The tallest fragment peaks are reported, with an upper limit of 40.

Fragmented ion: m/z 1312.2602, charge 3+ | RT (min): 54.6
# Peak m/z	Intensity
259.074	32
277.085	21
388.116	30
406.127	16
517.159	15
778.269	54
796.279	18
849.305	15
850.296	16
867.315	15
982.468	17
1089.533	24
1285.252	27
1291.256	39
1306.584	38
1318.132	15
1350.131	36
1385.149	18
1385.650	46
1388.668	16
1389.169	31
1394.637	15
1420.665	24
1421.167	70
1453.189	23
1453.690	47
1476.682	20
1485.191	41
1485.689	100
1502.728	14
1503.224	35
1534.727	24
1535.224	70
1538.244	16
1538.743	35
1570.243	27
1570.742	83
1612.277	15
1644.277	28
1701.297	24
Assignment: EM(ox)EENFAVEAANYQDTIGRLQDEIQNM(ox)KEEMAR [low]; else EM(ox)EENFAVEAANYQDTIGRLQDEIQNMKEEM(ox)AR [very low]
Localization is not certain.
From protein: Vimentin (VIM, P08670); Organism: Homo sapiens; Precursor neutral mass: 3933.759 Da
Annotation, taking the likeliest candidate: 1394.637 -> y11, 982.468 -> y16++, 1089.533 -> y18++ +TI, 1385.149 -> y23++, 1420.665 -> y24++ +A, 1485.191 -> y25++ +E, 1534.727 -> y26++ +V, 1570.243 -> y27++ +A, 277.085 -> b2 +EM(ox), 406.127 -> b3 +E, 796.279 -> b6 +ENF, 867.315 -> b7 +A, 1388.668 -> y24-CH4SO++, 1453.189 -> y25-CH4SO++, 1476.682 -> y25-NH3++, 1502.728 -> y26-CH4SO++, 1538.244 -> y27-CH4SO++, 259.074 -> b2-H2O, 388.116 -> b3-H2O, 517.159 -> b4-H2O, 778.269 -> b6-H2O, 849.305 -> b7-H2O, 850.296 -> b7-NH3, 1306.584 -> precursor-NH3+++, 1385.650 -> y23++ M+1, 1389.169 -> y24-CH4SO++ M+1, 1421.167 -> y24++ M+1, 1453.690 -> y25-CH4SO++ M+1, 1485.689 -> y25++ M+1, 1503.224 -> y26-CH4SO++ M+1, 1535.224 -> y26++ M+1, 1538.743 -> y27-CH4SO++ M+1, 1570.742 -> y27++ M+1

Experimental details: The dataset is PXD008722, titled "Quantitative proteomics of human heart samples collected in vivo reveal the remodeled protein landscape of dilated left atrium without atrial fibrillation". Sample source (organism): Homo sapiens. Sample conditions: material: right atrium biopsy; clinical group: mitral valve regurgitation; fraction: 9. Digestion enzyme: trypsin. Mass spectrometer Q Exactive, fragmentation HCD.